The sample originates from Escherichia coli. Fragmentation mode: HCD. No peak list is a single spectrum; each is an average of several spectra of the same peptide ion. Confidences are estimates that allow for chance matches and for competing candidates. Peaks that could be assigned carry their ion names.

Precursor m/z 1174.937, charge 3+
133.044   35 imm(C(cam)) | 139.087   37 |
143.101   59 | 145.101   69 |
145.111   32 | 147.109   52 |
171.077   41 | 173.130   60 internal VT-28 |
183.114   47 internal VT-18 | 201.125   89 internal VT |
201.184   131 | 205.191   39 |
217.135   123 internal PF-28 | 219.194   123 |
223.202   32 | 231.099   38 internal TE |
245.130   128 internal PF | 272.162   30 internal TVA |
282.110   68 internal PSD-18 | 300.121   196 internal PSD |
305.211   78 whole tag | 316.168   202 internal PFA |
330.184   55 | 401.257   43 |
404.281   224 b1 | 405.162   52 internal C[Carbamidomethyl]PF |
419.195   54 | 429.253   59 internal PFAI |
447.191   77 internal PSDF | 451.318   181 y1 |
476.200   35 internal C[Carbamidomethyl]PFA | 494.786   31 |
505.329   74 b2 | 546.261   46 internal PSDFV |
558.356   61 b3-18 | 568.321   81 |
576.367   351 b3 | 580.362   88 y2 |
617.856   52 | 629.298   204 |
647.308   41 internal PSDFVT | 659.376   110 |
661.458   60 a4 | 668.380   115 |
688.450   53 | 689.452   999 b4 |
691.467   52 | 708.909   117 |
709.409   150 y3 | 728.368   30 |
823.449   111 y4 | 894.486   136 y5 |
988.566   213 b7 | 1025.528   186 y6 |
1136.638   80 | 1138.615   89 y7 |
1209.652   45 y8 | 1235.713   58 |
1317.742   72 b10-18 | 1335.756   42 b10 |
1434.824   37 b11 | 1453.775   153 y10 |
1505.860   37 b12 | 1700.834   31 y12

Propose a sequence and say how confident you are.
[iTRAQ8plex]-VTAIPSDFVTVASTESC[Carbamidomethyl]PFAIMANEEK[iTRAQ8plex] (99%)

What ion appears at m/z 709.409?
m/z 709.409 is identified as y3, representing the last 3 residues (EEK), charge 1+.

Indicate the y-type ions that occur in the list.
y1, y2, y3, y4, y5, y6, y7, y8, y10 and y12.

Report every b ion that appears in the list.
b1, b2, b3, b4, b7, b10, b11 and b12.